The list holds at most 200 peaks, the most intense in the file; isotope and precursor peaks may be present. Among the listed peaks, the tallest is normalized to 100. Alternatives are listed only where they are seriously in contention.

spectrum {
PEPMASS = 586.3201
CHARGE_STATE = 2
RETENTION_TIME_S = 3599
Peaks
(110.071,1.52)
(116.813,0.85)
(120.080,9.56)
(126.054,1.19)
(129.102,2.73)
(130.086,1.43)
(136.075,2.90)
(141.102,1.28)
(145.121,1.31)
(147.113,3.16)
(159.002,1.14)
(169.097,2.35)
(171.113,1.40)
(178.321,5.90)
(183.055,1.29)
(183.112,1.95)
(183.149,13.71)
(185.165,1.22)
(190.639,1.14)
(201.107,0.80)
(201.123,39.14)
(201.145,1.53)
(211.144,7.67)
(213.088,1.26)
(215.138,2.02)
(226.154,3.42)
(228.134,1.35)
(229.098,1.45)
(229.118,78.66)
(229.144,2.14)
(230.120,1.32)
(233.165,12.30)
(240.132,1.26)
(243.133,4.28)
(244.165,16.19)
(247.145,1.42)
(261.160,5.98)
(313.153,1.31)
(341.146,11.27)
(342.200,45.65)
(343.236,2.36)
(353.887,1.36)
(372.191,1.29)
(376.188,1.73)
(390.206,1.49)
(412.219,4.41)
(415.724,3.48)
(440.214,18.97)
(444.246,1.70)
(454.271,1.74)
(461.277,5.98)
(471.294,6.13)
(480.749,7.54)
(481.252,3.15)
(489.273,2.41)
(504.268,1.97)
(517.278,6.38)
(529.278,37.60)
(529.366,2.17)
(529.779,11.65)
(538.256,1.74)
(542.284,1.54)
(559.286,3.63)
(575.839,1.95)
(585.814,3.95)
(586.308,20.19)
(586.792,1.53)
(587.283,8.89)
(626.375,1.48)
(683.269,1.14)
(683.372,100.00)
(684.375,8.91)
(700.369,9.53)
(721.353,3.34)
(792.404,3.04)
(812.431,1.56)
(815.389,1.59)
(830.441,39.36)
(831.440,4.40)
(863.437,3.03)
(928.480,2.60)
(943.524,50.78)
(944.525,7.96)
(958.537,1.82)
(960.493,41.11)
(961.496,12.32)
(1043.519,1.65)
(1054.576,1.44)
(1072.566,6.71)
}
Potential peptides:
1) VELFPDQVPK [99%]
Modifications: none | Calculated monoisotopic mass: 1170.6285 Da | Precursor mass error: -2.4 ppm | Share of listed intensity explained: 66% | Bonds covered: 8 of 9 | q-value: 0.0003
Assignments: 683.37: y6 | 229.12: b2 | 943.52: y8 | 342.20: b3 | 830.44: y7 | 201.12: a2 | 440.21: PDQV internal | 244.17: y2 | 233.17: LF-CO internal | 341.15: PDQ internal | 120.08: imm(F) | 684.38: y6 13C | 944.53: y8 13C | 1072.57: y9 | 471.29: y4 | 461.28: a4 | 261.16: LF internal | 831.44: y7 13C | 243.13: EL internal | 415.72: y7++ | 226.15: y2-H2O | 147.11: y1 | 129.10: y1-H2O | 928.48: b8 | 489.27: b4 | 343.24: y3 | 215.14: EL-CO internal | 454.27: y4-NH3 | 812.43: y7-H2O | 130.09: y1-NH3 | 228.13: QV internal | 230.12: b2 13C | 213.09: PD internal

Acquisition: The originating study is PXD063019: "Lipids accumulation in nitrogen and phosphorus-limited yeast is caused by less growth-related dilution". Organisms in this study: Yarrowia lipolytica and Rhodotorula toruloides. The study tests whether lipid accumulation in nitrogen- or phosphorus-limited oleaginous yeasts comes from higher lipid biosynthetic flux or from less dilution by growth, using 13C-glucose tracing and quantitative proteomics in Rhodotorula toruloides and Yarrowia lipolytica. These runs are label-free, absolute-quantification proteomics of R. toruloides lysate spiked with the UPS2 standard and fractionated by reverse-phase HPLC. Sample conditions: strain: IFO0880; material: cells; method: label-free data-dependent acquisition, Orbitrap Fusion Lumos. The sample was digested using trypsin. MS2 fragmentation method: HCD.